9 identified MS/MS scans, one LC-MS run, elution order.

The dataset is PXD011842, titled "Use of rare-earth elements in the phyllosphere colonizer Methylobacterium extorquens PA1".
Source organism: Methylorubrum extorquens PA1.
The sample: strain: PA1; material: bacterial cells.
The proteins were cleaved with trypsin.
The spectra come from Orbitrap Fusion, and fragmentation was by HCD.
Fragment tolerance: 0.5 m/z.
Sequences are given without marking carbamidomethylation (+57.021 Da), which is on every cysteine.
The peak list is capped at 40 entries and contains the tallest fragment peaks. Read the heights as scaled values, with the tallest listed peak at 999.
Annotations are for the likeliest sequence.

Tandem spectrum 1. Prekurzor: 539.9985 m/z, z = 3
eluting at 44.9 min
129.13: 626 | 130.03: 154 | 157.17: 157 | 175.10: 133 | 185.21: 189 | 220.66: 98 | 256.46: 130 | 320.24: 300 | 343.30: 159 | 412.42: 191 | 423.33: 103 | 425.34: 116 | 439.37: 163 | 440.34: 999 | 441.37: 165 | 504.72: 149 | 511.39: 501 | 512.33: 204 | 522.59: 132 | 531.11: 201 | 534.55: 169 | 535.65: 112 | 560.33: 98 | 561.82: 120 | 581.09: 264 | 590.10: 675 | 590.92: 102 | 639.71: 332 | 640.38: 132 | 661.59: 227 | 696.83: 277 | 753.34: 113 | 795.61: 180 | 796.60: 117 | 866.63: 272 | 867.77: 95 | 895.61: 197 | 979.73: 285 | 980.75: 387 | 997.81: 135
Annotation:
175.10 → y1
343.30 → y3
440.34 → y4
511.39 → y5
256.46 → y5^2
320.24 → y6^2
412.42 → y8^2
561.82 → y11^2
696.83 → y13^2
753.34 → y14^2
795.61 → b7
866.63 → b8
979.73 → b9
590.10 → b11^2
157.17 → y1-H2O
423.33 → y4-NH3
581.09 → b11-H2O^2
639.71 → y12^2 or y6
441.37 → y4 isotope
512.33 → y5 isotope
796.60 → b7 isotope
867.77 → b8 isotope
Assignment: LIIRPSDALKAPPAR (confidence 99%)
Intensity explained: 63% | Bond coverage: 10 of 14 | Precursor neutral mass: 1616.974 Da

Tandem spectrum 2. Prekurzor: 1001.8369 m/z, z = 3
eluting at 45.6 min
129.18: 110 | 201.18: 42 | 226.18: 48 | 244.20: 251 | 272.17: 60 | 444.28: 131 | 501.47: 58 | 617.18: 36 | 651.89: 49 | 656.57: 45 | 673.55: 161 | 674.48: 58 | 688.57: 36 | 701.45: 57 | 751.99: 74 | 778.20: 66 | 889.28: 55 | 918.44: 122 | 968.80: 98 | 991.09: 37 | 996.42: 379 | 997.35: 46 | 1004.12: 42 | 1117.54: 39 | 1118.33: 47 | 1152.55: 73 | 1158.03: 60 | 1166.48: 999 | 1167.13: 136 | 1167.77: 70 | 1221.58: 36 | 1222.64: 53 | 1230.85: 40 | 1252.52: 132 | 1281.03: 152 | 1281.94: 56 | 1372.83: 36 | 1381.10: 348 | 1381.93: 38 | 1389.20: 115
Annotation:
244.20 → y2
501.47 → y4
701.45 → y6
918.44 → y18^2
968.80 → y19^2
1117.54 → y22^2
1166.48 → y23^2
1281.03 → y25^2
444.28 → b4
673.55 → b6
1252.52 → b25^2
1381.10 → b27^2
129.18 → y1-H2O
226.18 → y2-H2O
674.48 → b6 isotope
Assignment: KVTDTQPGQLTGPTNGPNGPRADAEWAPK (confidence 90%)
Intensity explained: 62% | Bond coverage: 8 of 28 | Precursor neutral mass: 3002.489 Da

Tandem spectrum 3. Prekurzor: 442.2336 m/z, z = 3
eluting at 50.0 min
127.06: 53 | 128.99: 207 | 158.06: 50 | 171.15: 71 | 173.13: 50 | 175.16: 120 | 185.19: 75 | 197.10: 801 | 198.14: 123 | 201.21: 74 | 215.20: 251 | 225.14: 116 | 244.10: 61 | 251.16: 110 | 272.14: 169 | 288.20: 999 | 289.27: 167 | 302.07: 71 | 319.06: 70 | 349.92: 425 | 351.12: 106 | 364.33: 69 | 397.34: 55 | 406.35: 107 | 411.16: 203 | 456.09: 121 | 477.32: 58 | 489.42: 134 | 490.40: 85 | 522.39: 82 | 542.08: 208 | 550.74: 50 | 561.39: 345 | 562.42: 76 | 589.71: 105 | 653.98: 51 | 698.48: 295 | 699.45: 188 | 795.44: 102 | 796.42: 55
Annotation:
175.16 → y1
288.20 → y2
561.39 → y5
698.48 → y6
349.92 → y6^2
406.35 → y7^2
456.09 → y8^2
542.08 → y10^2
225.14 → b2-H2O
215.20 → a2
272.14 → a3
562.42 → y5 isotope
Assignment: EIGDVIHASDLR (confidence 99%)
Intensity explained: 49% | Bond coverage: 7 of 11 | Organism: Methylorubrum extorquens | Precursor neutral mass: 1323.679 Da

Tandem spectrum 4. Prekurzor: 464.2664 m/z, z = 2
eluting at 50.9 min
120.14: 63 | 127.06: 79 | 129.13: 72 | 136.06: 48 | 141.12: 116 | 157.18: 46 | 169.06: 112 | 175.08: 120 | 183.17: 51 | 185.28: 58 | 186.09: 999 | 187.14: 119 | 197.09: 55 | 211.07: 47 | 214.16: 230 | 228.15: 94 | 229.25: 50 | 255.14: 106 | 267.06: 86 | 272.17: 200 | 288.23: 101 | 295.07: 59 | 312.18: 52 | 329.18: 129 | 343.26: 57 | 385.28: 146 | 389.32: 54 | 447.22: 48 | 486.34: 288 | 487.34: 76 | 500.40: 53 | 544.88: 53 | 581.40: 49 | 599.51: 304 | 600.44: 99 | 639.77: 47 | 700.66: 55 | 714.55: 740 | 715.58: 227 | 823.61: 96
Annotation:
175.08 → y1
272.17 → y2
385.28 → y3
486.34 → y4
599.51 → y5
714.55 → y6
214.16 → b2
329.18 → b3
157.18 → y1-H2O
255.14 → y2-NH3
581.40 → y5-H2O
197.09 → b2-NH3
312.18 → b3-NH3
186.09 → a2
487.34 → y4 isotope
600.44 → y5 isotope
715.58 → y6 isotope
Assignment: NVDLTIPR (confidence 99%)
Intensity explained: 71% | Bond coverage: 6 of 7 | Organism: Methylorubrum extorquens | Precursor neutral mass: 926.518 Da

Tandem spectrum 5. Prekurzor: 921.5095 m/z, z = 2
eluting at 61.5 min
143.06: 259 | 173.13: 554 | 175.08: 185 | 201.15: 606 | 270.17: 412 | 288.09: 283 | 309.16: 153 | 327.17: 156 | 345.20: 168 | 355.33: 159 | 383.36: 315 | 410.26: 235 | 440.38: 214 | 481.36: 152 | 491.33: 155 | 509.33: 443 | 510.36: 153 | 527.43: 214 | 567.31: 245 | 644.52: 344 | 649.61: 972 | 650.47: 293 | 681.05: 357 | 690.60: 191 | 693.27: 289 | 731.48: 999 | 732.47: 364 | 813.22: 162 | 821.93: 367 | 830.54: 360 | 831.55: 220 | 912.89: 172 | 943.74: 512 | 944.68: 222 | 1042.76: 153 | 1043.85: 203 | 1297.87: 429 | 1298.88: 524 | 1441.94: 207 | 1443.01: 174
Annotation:
175.08 → y1
644.52 → y6
731.48 → y7
830.54 → y8
943.74 → y9
1042.76 → y10
1297.87 → y13
649.61 → y13^2
693.27 → y14^2
1441.94 → y15
821.93 → y17^2
201.15 → b2
288.09 → b3
270.17 → b3-H2O
383.36 → b4-H2O
440.38 → b5-H2O
527.43 → b6-H2O
173.13 → a2
912.89 → p-H2O^2
732.47 → y7 isotope
831.55 → y8 isotope
944.68 → y9 isotope
1443.01 → y15 isotope
Assignment: TVSIGSPGTVLVSGGQQVR (confidence 99%)
Intensity explained: 68% | Bond coverage: 11 of 18 | Precursor neutral mass: 1841.004 Da

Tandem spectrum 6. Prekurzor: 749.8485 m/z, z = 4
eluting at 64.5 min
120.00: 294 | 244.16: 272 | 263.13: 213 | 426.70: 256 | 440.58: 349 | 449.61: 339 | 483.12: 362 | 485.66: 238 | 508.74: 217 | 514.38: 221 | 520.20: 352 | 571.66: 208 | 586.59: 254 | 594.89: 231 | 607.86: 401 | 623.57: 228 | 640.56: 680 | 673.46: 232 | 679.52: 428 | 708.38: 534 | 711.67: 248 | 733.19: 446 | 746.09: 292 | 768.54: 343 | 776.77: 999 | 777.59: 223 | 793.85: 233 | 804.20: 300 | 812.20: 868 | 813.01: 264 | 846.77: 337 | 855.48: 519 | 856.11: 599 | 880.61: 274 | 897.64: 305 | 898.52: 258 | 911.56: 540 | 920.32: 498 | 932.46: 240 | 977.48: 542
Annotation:
485.66 → y9^2
733.19 → y13^2
776.77 → y14^2
812.20 → y15^2
855.48 → y16^2
640.56 → b5
768.54 → b6
897.64 → b7
449.61 → b7^2
623.57 → b5-NH3
120.00 → imm F
Assignment: QRELLQEFDQSASDENHPESAGFFSK (confidence 90%)
Intensity explained: 36% | Bond coverage: 8 of 25 | Organism: Methylorubrum extorquens | Precursor neutral mass: 2995.365 Da

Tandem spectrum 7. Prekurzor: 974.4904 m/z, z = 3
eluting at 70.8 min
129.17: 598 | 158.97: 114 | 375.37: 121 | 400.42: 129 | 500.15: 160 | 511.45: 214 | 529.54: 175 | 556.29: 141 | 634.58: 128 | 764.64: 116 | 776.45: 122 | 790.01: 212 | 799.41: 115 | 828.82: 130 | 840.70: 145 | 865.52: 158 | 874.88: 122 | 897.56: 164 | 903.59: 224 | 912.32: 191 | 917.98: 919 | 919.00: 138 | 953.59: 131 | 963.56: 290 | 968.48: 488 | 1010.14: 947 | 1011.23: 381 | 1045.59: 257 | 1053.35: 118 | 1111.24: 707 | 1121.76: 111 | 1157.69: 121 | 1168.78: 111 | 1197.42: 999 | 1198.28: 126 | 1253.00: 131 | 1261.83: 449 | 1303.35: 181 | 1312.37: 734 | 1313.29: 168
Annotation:
840.70 → y14^2
1010.14 → y17^2
1045.59 → y18^2
1111.24 → y19^2
1168.78 → y20^2
1197.42 → y21^2
1261.83 → y22^2
1312.37 → y23^2
917.98 → y24^3
400.42 → b4
529.54 → b5
903.59 → b9
1303.35 → y23-H2O^2
968.48 → p-H2O^3
Assignment: GIKTEGDMAPEISLENQRPAEFVFSR (confidence 90%)
Intensity explained: 59% | Bond coverage: 9 of 25 | Organism: Methylorubrum extorquens | Precursor neutral mass: 2920.449 Da

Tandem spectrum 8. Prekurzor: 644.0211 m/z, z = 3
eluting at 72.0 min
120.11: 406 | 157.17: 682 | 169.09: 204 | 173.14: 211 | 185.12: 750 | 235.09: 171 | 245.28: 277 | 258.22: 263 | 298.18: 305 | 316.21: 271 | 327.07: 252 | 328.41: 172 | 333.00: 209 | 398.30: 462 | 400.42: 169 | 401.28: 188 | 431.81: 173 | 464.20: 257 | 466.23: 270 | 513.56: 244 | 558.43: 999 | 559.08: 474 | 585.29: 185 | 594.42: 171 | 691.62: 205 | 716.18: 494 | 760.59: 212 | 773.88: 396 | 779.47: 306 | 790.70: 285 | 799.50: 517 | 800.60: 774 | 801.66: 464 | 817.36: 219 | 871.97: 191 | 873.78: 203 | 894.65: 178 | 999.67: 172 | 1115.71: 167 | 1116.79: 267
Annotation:
513.56 → y4
328.41 → y6^2
1115.71 → y10
558.43 → y10^2
716.18 → y13^2
773.88 → y14^2
817.36 → y15^2
873.78 → y16^2
185.12 → b2
298.18 → b3
398.30 → y3-H2O
157.17 → a2
120.11 → imm F
Assignment: LALSDFPAPAYEAAPLKR (confidence 90%)
Intensity explained: 43% | Bond coverage: 7 of 17 | Precursor neutral mass: 1929.041 Da

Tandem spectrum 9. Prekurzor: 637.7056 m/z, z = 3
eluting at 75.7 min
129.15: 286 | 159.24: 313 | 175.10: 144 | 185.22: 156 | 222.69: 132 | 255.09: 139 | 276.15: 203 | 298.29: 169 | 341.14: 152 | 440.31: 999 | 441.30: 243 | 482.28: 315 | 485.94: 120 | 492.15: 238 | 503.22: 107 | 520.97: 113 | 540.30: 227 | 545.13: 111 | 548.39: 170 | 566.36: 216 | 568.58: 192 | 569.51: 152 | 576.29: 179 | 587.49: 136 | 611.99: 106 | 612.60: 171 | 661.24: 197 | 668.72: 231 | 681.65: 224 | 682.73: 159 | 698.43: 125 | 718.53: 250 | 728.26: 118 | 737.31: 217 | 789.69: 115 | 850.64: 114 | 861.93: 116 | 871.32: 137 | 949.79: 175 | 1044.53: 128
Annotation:
175.10 → y1
440.31 → y4
568.58 → y5
681.65 → y6
482.28 → y9^2
611.99 → y11^2
668.72 → y12^2
737.31 → y13^2
276.15 → b3
576.29 → b5
441.30 → y4 isotope
Assignment: FGAYHIFLPALLKPAPR (confidence 99%)
Intensity explained: 39% | Bond coverage: 9 of 16 | Precursor neutral mass: 1910.095 Da